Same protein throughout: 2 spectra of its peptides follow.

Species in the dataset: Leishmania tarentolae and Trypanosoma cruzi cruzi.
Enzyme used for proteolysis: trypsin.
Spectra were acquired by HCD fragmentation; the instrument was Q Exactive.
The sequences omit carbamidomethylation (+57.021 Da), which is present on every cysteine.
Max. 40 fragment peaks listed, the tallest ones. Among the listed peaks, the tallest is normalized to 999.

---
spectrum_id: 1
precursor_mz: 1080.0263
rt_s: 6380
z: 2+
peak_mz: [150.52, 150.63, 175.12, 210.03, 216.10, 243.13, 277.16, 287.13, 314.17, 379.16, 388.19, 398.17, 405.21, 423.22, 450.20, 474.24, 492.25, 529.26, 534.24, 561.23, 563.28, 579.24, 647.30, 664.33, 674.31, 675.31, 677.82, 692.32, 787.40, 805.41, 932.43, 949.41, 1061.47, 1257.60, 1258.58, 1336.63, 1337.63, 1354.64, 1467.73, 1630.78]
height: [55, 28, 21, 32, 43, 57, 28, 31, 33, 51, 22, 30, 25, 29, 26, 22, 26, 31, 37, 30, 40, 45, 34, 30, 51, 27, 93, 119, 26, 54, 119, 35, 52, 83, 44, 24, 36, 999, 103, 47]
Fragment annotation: y1 at 175.12, int(SQ) at 216.10, b2 at 243.13, int(YL) at 277.16, int(ASQ) at 287.13, b3 at 314.17, int(SQY) at 379.16, int(QYL) at 405.21, int(PPVE) at 423.22, int(ASQY) at 450.20, int(SQYL) at 492.25, b5 at 529.26, y4 at 534.24, a6 at 664.33, b6-H2O at 674.31, b6-NH3 at 675.31, y12(2+) at 677.82, b6 at 692.32, b7-H2O at 787.40, b7 at 805.41, y8 at 932.43, y9 at 1061.47, y11 at 1257.60, y12-H2O at 1336.63, y12-NH3 at 1337.63, y12 at 1354.64, y13 at 1467.73, y14 at 1630.78
Proposed peptides:
1) IEASQYLPPVEPTAEQACR 99%

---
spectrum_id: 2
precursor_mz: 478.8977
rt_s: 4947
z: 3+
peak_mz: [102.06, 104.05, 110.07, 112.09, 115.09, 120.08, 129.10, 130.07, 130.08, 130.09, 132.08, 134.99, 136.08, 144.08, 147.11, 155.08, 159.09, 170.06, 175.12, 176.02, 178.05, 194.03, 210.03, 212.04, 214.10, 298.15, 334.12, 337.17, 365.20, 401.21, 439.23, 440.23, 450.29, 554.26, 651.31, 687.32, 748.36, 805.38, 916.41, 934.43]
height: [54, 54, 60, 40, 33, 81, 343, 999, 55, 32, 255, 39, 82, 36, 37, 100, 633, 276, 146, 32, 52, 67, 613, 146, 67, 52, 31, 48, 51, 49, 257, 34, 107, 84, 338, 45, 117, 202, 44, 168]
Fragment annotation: imm. E at 102.06, imm. R-NH3 at 112.09, y2-NH3(2+) at 130.08, imm. Y at 136.08, imm. W at 159.09, y1 at 175.12, y3 at 439.23, y4 at 554.26, y5 at 651.31, b5 at 687.32, y6 at 748.36, y7 at 805.38, y8-H2O at 916.41, y8 at 934.43
Proposed peptides:
1) WWKEGPPDYTR 99%

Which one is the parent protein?
Uncharacterized protein (LtaPh_1405600, A0A640KBY1, Leishmania tarentolae).

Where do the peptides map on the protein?
WWKEGPPDYTR (25-35), IEASQYLPPVEPTAEQACR (48-66).

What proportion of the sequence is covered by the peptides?
Coverage = 30/126 residues = 24%.